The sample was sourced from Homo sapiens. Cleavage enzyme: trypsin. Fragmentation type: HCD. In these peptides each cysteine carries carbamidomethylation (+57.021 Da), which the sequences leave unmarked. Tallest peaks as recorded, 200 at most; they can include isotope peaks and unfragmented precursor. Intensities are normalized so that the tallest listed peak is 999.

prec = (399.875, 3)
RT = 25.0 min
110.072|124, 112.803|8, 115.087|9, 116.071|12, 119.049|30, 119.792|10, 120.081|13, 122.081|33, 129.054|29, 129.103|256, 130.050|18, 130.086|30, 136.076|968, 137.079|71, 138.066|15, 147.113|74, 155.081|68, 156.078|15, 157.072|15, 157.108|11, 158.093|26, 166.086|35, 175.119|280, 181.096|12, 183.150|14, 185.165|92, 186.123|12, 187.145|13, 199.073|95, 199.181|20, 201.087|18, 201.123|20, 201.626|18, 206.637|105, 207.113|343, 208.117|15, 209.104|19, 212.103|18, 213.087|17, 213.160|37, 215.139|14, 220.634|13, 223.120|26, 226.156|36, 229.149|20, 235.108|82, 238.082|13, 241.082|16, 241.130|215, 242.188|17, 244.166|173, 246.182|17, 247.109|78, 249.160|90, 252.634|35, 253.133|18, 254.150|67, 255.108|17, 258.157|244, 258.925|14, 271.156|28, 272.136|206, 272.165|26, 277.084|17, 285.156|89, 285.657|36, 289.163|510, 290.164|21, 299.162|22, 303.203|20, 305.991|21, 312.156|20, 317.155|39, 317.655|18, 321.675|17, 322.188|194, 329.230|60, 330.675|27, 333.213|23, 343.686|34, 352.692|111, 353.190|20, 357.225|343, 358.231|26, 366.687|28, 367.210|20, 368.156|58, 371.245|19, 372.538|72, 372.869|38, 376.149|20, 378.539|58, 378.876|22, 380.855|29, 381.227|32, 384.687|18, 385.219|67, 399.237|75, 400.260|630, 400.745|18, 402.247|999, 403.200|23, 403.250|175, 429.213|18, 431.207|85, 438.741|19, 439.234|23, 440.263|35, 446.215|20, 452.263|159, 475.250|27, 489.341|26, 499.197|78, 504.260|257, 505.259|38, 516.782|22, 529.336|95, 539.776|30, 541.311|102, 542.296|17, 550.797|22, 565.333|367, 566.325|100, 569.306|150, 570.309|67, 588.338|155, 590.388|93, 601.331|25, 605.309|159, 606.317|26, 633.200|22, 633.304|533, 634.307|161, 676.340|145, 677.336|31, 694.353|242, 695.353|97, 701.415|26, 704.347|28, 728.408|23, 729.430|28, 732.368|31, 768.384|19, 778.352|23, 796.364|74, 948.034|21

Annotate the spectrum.
136.076 (immonium Y), 137.079 (immonium Y iso1), 157.108 (y1-H2O), 158.093 (y1-NH3), 175.119 (y1), 241.130 (b2-NH3), 252.634 (b4++), 253.133 (b4++ iso1), 258.157 (b2), 272.136 (y2-NH3), 277.084 (int M(+15.99)E), 289.163 (y2), 290.164 (y2 iso1), 317.155 (b5++), 317.655 (b5++ iso1), 329.230 (a3), 357.225 (b3), 358.231 (b3 iso1), 378.539 (parent-CH4SO+++), 378.876 (parent-CH4SO+++ iso1), 385.219 (y3-NH3), 402.247 (y3), 403.250 (y3 iso1), 440.263 (b4-CH4SO), 504.260 (b4), 505.259 (b4 iso1), 539.776 (y8-H2O++), 569.306 (b5-CH4SO), 570.309 (b5-CH4SO iso1), 605.309 (a5), 606.317 (a5 iso1), 633.304 (b5), 634.307 (b5 iso1), 676.340 (y5-H2O), 694.353 (y5), 695.353 (y5 iso1), 732.368 (b6-CH4SO), 778.352 (b6-H2O), 796.364 (b6)

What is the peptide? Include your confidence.
TRVM(+15.99)EYINR
Confidence: near certain, 99%
Lower-ranked matches: nothing close

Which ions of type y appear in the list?
y1, y2, y3 and y5.

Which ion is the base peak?
The peak at m/z 402.247 belongs to y3, i.e. the last 3 residues (INR), charge 1+.

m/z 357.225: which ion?
The peak at m/z 357.225 comes from b3, that is, the first 3 residues (TRV), charge 1+.